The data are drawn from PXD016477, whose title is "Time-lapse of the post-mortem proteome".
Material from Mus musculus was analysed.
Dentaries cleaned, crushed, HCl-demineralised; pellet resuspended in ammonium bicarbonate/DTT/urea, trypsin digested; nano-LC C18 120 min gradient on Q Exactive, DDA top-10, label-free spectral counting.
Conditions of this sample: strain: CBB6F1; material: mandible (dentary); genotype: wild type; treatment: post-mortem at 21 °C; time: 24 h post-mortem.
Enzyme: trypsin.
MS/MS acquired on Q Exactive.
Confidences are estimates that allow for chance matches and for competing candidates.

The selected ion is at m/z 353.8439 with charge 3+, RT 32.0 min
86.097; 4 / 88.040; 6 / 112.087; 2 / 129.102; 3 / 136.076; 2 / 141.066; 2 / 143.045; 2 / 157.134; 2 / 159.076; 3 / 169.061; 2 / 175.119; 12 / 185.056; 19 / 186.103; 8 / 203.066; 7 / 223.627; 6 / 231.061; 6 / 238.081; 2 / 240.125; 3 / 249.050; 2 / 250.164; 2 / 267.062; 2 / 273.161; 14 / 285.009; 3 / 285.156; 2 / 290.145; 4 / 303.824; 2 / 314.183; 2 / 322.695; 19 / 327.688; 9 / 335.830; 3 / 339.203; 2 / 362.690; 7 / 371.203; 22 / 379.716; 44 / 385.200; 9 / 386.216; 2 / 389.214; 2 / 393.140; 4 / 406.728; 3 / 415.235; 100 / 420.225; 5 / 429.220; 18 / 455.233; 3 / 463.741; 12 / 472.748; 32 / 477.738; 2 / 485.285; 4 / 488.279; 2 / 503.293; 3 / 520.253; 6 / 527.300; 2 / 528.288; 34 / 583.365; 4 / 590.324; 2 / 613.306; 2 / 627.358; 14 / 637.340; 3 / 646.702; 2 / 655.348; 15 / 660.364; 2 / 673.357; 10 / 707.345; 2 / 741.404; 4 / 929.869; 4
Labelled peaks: {"a1": 88.04, "immonium R-NH3": 112.09, "y1": 175.12, "a2": 203.07, "y3 2+": 223.63, "b2": 231.06, "y4 2+": 273.16, "int. ANV": 285.16, "y2": 290.15, "y5-NH3 2+": 314.18, "y5 2+": 322.70, "y6-NH3 2+": 371.20, "y6 2+": 379.72, "y7 2+": 415.24, "y3-NH3": 429.22, "y8-H2O 2+": 463.74, "y8 2+": 472.75, "y4-H2O": 527.30, "y4-NH3": 528.29, "y5-NH3": 627.36, "y6-NH3": 741.40}
Call: DDANVVRDR
Confidence: secure
Formula: C41H70N16O17; Theoretical neutral mass: 1058.5105 Da; Intensity explained: 67%; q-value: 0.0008; Species: Mus musculus; Neutral mass: 1058.510 Da; Termini: one end was not made by the enzyme; Residues whose order the peaks leave open: none